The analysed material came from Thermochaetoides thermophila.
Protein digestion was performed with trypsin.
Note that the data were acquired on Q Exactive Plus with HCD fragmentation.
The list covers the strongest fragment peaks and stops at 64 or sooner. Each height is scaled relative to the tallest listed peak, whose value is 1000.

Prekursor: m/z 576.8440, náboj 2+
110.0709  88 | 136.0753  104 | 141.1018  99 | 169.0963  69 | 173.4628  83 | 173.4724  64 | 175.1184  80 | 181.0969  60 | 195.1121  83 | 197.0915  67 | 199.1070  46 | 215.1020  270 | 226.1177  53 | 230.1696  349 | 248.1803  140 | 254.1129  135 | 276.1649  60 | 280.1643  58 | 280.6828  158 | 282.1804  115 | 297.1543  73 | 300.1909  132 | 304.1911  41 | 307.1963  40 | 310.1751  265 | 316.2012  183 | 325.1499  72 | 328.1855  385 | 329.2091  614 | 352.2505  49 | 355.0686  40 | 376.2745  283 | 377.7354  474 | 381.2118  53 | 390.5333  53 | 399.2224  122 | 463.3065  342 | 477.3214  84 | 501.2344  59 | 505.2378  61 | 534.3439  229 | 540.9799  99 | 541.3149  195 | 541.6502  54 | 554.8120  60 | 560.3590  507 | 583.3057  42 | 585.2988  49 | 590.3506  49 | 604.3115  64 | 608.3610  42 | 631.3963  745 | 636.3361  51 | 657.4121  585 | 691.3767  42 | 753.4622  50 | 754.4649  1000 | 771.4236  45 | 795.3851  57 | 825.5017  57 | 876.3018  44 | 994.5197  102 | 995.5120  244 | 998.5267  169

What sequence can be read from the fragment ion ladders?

For precursor m/z 576.8440 and charge 2+: neutral mass 1151.673 Da.

y series, C-terminal end first, starting from the mass of water plus a proton (19.018):
y1 376.2745: +357.2567 = K(+229.16)
y2 463.3065: +87.0320 = S
y3 560.3590: +97.0525 = P
y4 657.4121: +97.0531 = P
y5 754.4649: +97.0528 = P
y6 825.5017: +71.0368 = A
Delta mass, final y ion to intact peptide (MH+): 327.18 = an unassigned stretch

From the N-terminus, the b series, with one proton (1.007) as its origin:
b2 215.1020: +214.0947 = a gap that could be D + V
b3 328.1855: +113.0835 = L/I
b4 399.2224: +71.0369 = A

These steps get as far as <214.0947>LAPPPSK[+229.1629], leaving the gaps open. Mass does not tell L from I, so L stands for either.

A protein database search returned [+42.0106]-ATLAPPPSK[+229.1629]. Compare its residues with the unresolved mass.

[+42.0106]-AT accounts for the 214.0947 gap (calc. 214.095).
The peptide's calculated mass is 1151.675 Da.

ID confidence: 0.99
Explained peaks:
y5 754.4649
y4++ 329.2091
y4 657.4121
y3 560.3590
y5++ 377.7354
b3 328.1855
tag ion 230.1696
y2 463.3065
y1 376.2745
b2 215.1020
b3-H2O 310.1751
a3 300.1909
b4 399.2224
internal LAP 282.1804
internal AP-CO 141.1018
internal PP 195.1121
internal AP 169.0963
b2-H2O 197.0915
y6 825.5017
b4-H2O 381.2118